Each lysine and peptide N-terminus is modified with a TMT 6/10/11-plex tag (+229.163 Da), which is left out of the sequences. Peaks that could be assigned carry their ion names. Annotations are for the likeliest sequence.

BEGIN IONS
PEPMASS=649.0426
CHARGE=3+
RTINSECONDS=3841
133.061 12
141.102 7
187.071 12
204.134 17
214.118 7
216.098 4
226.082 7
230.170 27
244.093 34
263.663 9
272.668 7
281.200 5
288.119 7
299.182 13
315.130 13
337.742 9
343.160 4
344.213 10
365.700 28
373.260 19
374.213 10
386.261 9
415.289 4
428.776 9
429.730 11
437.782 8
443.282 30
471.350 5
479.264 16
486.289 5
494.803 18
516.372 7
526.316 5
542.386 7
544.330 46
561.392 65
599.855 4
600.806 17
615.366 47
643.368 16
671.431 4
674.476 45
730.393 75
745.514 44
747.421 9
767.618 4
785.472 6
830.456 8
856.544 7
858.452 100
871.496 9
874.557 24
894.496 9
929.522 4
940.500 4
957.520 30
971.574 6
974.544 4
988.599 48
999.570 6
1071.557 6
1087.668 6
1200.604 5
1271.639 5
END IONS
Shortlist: not identified

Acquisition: This one is from Lacticaseibacillus rhamnosus. Sample conditions: strain: BS-Pro-8 (KCTC 15876BP); material: bacterial vesicles (extracellular vesicles and cell-derived vesicles, pooled); method: TMT 6-plex, nano-LC C18, Orbitrap Exploris 480; tmt channels: extracellular vesicles and cell-derived vesicles. Digestion was done with trypsin. Fragmentation = HCD.